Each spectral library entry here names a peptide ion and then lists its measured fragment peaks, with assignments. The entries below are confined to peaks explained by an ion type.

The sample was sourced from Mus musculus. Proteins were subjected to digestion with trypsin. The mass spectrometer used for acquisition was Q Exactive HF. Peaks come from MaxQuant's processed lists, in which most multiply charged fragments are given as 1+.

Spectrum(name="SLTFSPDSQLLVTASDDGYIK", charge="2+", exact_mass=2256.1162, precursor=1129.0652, ms2=[(173.129,2.5,"a_2"),(201.123,3.6,"b_2"),(284.161,7.0,"b_3-18"),(302.170,10.7,"b_3"),(428.177,7.8,"PDSQ internal"),(431.227,8.4,"b_4-18"),(480.282,25.5,"y_4"),(518.260,3.6,"b_5-18"),(541.263,5.2,"PDSQL internal"),(595.309,5.9,"y_5"),(797.366,10.5,"y_7"),(868.399,6.2,"y_8"),(969.452,71.6,"y_9"),(1068.520,23.8,"y_10"),(1181.600,40.2,"y_11"),(1294.690,9.1,"y_12"),(1509.773,5.4,"y_14"),(1721.856,100.0,"y_16")])
Match probability: 0.99

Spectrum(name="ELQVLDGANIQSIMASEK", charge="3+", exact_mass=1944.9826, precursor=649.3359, ms2=[(147.113,8.1,"y_1"),(173.092,3.3,"y_3-18^2"),(173.129,4.3,"SI-28 internal"),(185.165,7.7,"VL-28 internal"),(201.123,7.4,"SI internal"),(213.160,4.5,"VL internal"),(215.140,14.5,"a_2"),(225.124,5.7,"b_2-18"),(229.118,5.5,"LD internal"),(242.150,7.7,"LQ internal"),(276.155,5.0,"y_2"),(353.182,68.5,"b_3-18"),(363.187,9.2,"y_3"),(371.192,20.4,"b_3"),(434.223,16.2,"y_4"),(470.262,6.1,"b_4"),(565.265,33.2,"y_5"),(678.352,8.4,"y_6"),(765.381,100.0,"y_7"),(876.416,20.9,"y_8-17"),(893.438,58.2,"y_8")])
Match probability: 0.99

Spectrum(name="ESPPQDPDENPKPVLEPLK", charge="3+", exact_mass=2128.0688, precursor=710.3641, ms2=[(147.113,2.8,"y_1"),(189.087,1.0,"a_2"),(226.119,1.8,"PQ internal"),(226.155,6.1,"PK internal"),(296.124,1.7,"b_3-18"),(323.171,1.7,"PPQ internal"),(341.146,3.2,"PQD internal"),(357.250,7.7,"y_3"),(438.199,7.9,"PPQD internal"),(650.279,3.2,"PPQDPD internal"),(664.403,1.7,"PKPVLE internal"),(795.498,15.8,"y_7"),(795.924,2.5,"y_14^2"),(1020.648,1.8,"y_9"),(1263.735,3.6,"y_11"),(1475.811,20.0,"y_13"),(1701.872,1.3,"y_15-17"),(1718.894,1.7,"y_15"),(1815.949,29.3,"y_16"),(1913.002,100.0,"y_17")])
Match probability: 0.99